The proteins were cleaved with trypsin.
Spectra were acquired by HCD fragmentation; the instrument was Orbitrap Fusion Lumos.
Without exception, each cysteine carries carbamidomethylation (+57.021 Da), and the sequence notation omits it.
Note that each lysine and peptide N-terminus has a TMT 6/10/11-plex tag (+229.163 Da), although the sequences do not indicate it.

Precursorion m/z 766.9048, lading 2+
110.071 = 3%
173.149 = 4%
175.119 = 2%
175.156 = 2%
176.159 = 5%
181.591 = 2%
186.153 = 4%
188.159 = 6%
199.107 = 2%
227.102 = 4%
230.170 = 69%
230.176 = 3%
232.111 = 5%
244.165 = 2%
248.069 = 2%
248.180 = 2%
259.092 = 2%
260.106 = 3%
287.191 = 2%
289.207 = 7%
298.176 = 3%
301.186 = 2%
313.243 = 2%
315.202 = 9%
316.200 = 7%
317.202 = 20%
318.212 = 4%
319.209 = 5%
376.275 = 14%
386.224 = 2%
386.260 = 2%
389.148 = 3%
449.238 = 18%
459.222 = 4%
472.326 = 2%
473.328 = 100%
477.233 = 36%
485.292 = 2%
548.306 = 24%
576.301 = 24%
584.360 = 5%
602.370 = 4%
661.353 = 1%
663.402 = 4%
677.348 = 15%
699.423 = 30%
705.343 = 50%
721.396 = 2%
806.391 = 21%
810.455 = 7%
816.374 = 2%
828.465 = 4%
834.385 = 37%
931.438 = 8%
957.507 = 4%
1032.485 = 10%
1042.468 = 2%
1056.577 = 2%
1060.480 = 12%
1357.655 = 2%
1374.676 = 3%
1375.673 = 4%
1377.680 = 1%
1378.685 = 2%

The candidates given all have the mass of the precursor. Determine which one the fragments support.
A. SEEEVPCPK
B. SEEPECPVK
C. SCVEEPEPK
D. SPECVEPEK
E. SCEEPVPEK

The answer is SCVEEPEPK, option C.

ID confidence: 0.99
Peak labels: 376.28 is y1, 473.33 is y2, 602.37 is y3, 699.42 is y4, 828.47 is y5, 957.51 is y6, 1056.58 is y7, 317.20 is b1, 477.23 is b2, 576.30 is b3, 705.34 is b4, 834.39 is b5, 931.44 is b6, 1060.48 is b7, 584.36 is y3-H2O, 810.46 is y5-H2O, 459.22 is b2-H2O, 816.37 is b5-H2O, 1042.47 is b7-H2O, 289.21 is a1, 449.24 is a2, 548.31 is a3, 677.35 is a4, 806.39 is a5, 1032.49 is a7, 199.11 is int(EP-CO), 227.10 is int(EP), 232.11 is int(CV-CO), 259.09 is int(EE), 260.11 is int(CV), 389.15 is int(CVE), 230.17 is whole tag